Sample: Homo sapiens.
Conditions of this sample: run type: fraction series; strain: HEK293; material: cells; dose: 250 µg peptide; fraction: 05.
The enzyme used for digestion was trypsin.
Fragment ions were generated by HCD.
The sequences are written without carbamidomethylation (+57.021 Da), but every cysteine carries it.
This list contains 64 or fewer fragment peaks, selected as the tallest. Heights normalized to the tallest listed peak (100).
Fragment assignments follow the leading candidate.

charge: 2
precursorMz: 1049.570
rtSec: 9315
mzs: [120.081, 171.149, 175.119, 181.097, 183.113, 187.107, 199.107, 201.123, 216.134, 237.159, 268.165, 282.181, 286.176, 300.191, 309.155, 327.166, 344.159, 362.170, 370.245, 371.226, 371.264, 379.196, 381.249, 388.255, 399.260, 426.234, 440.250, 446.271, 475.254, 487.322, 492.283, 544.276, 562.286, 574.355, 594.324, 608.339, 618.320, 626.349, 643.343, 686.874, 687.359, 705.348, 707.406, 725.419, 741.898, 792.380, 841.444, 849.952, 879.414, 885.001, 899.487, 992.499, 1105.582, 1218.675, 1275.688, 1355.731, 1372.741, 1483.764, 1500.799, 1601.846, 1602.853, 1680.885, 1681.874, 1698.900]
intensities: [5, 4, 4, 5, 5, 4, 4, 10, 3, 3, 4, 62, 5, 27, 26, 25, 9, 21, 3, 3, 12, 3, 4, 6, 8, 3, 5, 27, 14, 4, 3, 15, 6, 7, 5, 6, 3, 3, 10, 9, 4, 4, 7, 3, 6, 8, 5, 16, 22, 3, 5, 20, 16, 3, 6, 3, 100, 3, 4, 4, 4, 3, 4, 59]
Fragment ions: 175.119: y1 | 181.097: int PT-H2O | 183.113: b2-H2O | 187.107: int SV | 199.107: int PT | 201.123: b2 | 268.165: int PGL | 282.181: b3-H2O | 286.176: int SVV | 300.191: b3 | 309.155: int PTQ-H2O | 327.166: int PTQ | 371.264: a4 | 381.249: b4-H2O | 399.260: b4 | 426.234: int VPTQ | 446.271: y4 | 544.276: y5-NH3 | 594.324: int PTQPGL | 618.320: y6 | 686.874: y14++ | 705.348: y7 | 707.406: b7-H2O | 725.419: b7 | 741.898: y15-H2O++ | 792.380: y8 | 841.444: y17-NH3++ | 849.952: y17++ | 879.414: y9 | 899.487: y18++ | 992.499: y10 | 1105.582: y11 | 1218.675: y12 | 1275.688: y13 | 1372.741: y14 | 1483.764: y15-NH3 | 1500.799: y15 | 1601.846: y16 | 1602.853: y16 M+1 | 1680.885: y17-H2O | 1681.874: y17-NH3 | 1698.900: y17
Sequences that fit:
  ISVVPTQPGLLLSSSGDGTLR at M+1 (confidence 0.90)
Protein: tRNA (guanine-N(7)-)-methyltransferase non-catalytic subunit WDR4 (WDR4, P57081)
Protein positions: 194-214
Species: Homo sapiens
Neutral mass: 2097.125 Da (M+1 peak)